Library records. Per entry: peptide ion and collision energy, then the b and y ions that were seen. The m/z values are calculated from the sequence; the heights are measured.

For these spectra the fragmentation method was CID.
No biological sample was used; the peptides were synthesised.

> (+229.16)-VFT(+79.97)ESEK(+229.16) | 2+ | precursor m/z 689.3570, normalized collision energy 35
329.239 (24) = b1+
376.276 (37) = y1+
476.307 (28) = b2+
505.318 (17) = y2+
525.241 (2) = y6++
592.350 (40) = y3+
657.321 (13) = b3+
721.393 (100) = y4+
786.364 (11) = b4+
873.396 (4) = b5+
902.407 (3) = y5+
1002.438 (12) = b6+
1049.475 (9) = y6+

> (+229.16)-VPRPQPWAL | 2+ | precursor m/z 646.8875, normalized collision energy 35
329.239 (33) = b1+
340.226 (2) = b4++
389.218 (2) = y3+
404.256 (9) = b5++
426.291 (1) = b2+
452.782 (8) = b6++
486.271 (11) = y4+
545.822 (48) = b7++
581.340 (67) = b8++
582.393 (12) = b3+
614.330 (24) = y5+
679.445 (1) = b4+
711.382 (5) = y6+
807.504 (13) = b5+
867.484 (1) = y7+
904.557 (1) = b6+
964.536 (100) = y8+
1090.636 (3) = b7+
1161.673 (1) = b8+

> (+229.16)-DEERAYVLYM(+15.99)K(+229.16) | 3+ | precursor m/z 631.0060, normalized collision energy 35
188.642 (3) = y1++
343.691 (21) = y3++
345.197 (31) = b1+
376.276 (65) = y1+
380.195 (30) = b4++
400.233 (2) = y4++
415.714 (13) = b5++
474.240 (80) = b2+
497.246 (25) = b6++
523.311 (23) = y2+
531.299 (1) = y6++
546.780 (51) = b7++
566.817 (1) = y7++
603.282 (90) = b3+
644.868 (20) = y8++
684.854 (55) = b9++
686.374 (47) = y3+
709.389 (97) = y9++
758.371 (100) = b10++
759.383 (31) = b4+
773.910 (18) = y10++
799.459 (45) = y4+
830.421 (3) = b5+
898.527 (5) = y5+
993.484 (2) = b6+
1061.590 (2) = y6+
1092.552 (7) = b7+
1132.627 (4) = y7+
1205.636 (4) = b8+
1368.700 (4) = b9+

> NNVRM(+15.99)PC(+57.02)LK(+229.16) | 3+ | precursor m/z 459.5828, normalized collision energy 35
229.093 (16) = b2+
242.635 (1) = b4++
245.184 (2) = y2++
316.153 (2) = b5++
325.199 (2) = y3++
328.162 (18) = b3+
364.679 (7) = b6++
373.725 (15) = y4++
376.276 (39) = y1+
444.694 (51) = b7++
447.243 (18) = y5++
484.263 (9) = b4+
489.360 (30) = y2+
501.236 (10) = b8++
525.294 (100) = y6++
574.828 (88) = y7++
631.298 (5) = b5+
631.849 (9) = y8++
649.390 (1) = y3+
746.443 (2) = y4+

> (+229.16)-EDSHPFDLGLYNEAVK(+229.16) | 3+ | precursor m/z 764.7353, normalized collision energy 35
273.694 (2) = y3++
349.669 (4) = b4++
359.213 (9) = b1+
376.276 (61) = y1+
395.237 (1) = y5++
398.195 (3) = b5++
471.730 (8) = b6++
474.240 (25) = b2+
475.344 (36) = y2+
476.769 (9) = y6++
529.243 (39) = b7++
533.311 (2) = y7++
546.381 (41) = y3+
561.272 (6) = b3+
585.785 (34) = b8++
614.296 (70) = b9++
618.363 (5) = y9++
670.838 (100) = b10++
675.424 (20) = y4+
698.331 (42) = b4+
749.411 (16) = y11++
752.370 (81) = b11++
789.467 (49) = y5+
795.383 (5) = b5+
797.938 (17) = y12++
809.391 (43) = b12++
866.467 (2) = y13++
873.912 (41) = b13++
909.983 (79) = y14++
942.452 (11) = b6+
952.530 (49) = y6+
958.965 (74) = b15++
967.497 (15) = y15++
1057.479 (13) = b7+
1065.614 (7) = y7+
1122.636 (12) = y8+
1170.563 (14) = b8+
1227.584 (3) = b9+
1235.720 (5) = y9+
1340.668 (5) = b10+
1350.747 (2) = y10+
1594.868 (1) = y12+

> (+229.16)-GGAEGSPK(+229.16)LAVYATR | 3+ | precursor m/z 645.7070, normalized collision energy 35
276.167 (3) = y2+
287.192 (5) = b1+
344.213 (6) = b2+
347.204 (4) = y3+
415.250 (13) = b3+
510.267 (17) = y4+
544.293 (55) = b4+
571.832 (64) = b8++
575.861 (4) = y8++
601.314 (17) = b5+
609.336 (90) = y5+
624.387 (64) = y9++
628.374 (41) = b9++
663.893 (73) = b10++
667.903 (9) = y10++
680.373 (23) = y6+
688.346 (36) = b6+
696.414 (76) = y11++
713.427 (100) = b11++
760.935 (14) = y12++
785.399 (3) = b7+
793.457 (21) = y7+
794.959 (53) = b12++
796.454 (14) = y13++
824.965 (8) = y14++
830.477 (38) = b13++
881.001 (90) = b14++
1142.657 (1) = b8+
1150.715 (2) = y8+
1247.767 (5) = y9+
1391.821 (1) = y11+

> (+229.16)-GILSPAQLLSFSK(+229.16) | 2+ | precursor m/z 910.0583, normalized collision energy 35
287.192 (16) = b1+
376.276 (13) = y1+
400.276 (44) = b2+
462.292 (2) = y6++
463.308 (28) = y2+
513.360 (55) = b3+
600.392 (73) = b4+
610.376 (26) = y3+
697.408 (50) = y4+
768.482 (15) = b6+
810.492 (41) = y5+
923.576 (22) = y6+
1009.624 (28) = b8+
1051.635 (13) = y7+
1122.672 (34) = y8+
1209.740 (13) = b10+
1219.725 (100) = y9+
1306.757 (48) = y10+
1356.809 (9) = b11+
1419.841 (22) = y11+
1443.841 (6) = b12+
1532.925 (2) = y12+

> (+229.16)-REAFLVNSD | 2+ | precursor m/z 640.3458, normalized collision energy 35
221.077 (5) = y2+
335.120 (5) = y3+
367.213 (3) = b4++
386.271 (6) = b1+
423.755 (32) = b5++
434.188 (2) = y4+
473.290 (8) = b6++
515.314 (6) = b2+
530.311 (100) = b7++
547.272 (2) = y5+
573.827 (5) = b8++
586.351 (5) = b3+
733.419 (8) = b4+
846.503 (12) = b5+
945.572 (12) = b6+
1059.615 (2) = b7+

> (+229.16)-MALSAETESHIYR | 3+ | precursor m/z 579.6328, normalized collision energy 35
175.119 (6) = y1+
294.666 (21) = y4++
338.182 (68) = y2+
361.211 (4) = b1+
402.704 (4) = y6++
432.248 (17) = b2+
451.266 (48) = y3+
453.227 (64) = y7++
517.749 (9) = y8++
545.332 (48) = b3+
553.267 (15) = y9++
588.325 (43) = y4+
596.783 (8) = y10++
632.364 (52) = b4+
643.816 (45) = b10++
653.325 (4) = y11++
675.357 (100) = y5+
688.844 (2) = y12++
700.358 (35) = b11++
703.401 (60) = b5+
781.890 (18) = b12++
804.400 (50) = y6+
832.444 (69) = b6+
905.448 (44) = y7+
933.491 (11) = b7+
1034.490 (11) = y8+
1062.534 (9) = b8+
1105.527 (3) = y9+
1149.566 (12) = b9+
1192.559 (2) = y10+

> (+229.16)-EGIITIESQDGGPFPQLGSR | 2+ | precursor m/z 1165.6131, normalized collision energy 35
359.213 (4) = b1+
416.234 (7) = b2+
432.257 (2) = y4+
529.318 (13) = b3+
642.402 (13) = b4+
657.368 (10) = y6+
673.328 (2) = y13++
743.450 (11) = b5+
856.534 (10) = b6+
901.489 (5) = y8+
958.000 (3) = y18++
958.510 (4) = y9+
985.577 (16) = b7+
986.510 (5) = y19++
1015.532 (100) = y10+
1072.609 (4) = b8+
1130.559 (9) = y11+
1200.667 (5) = b9+
1258.617 (2) = y12+
1315.694 (61) = b10+
1345.650 (21) = y13+
1372.716 (4) = b11+
1429.737 (6) = b12+
1474.692 (15) = y14+
1587.776 (10) = y15+
1673.858 (12) = b14+
1688.824 (20) = y16+
1801.908 (9) = y17+
1898.970 (2) = b16+
1972.013 (4) = y19+

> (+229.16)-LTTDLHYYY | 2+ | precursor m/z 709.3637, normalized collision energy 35
343.254 (3) = b1+
345.145 (2) = y2+
455.763 (80) = b6++
487.716 (3) = y7++
508.208 (4) = y3+
537.295 (100) = b7++
618.827 (81) = b8++
645.267 (3) = y4+
660.377 (31) = b4+
758.351 (13) = y5+
773.461 (27) = b5+
910.520 (20) = b6+
1073.583 (4) = b7+

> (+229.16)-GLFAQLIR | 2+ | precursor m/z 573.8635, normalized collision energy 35
175.119 (22) = y1+
287.192 (18) = b1+
288.203 (4) = y2+
400.276 (21) = b2+
401.287 (8) = y3+
430.771 (9) = y7++
529.346 (7) = y4+
547.344 (33) = b3+
600.383 (16) = y5+
618.381 (22) = b4+
746.440 (98) = b5+
747.451 (58) = y6+
859.524 (100) = b6+
860.535 (38) = y7+
972.608 (64) = b7+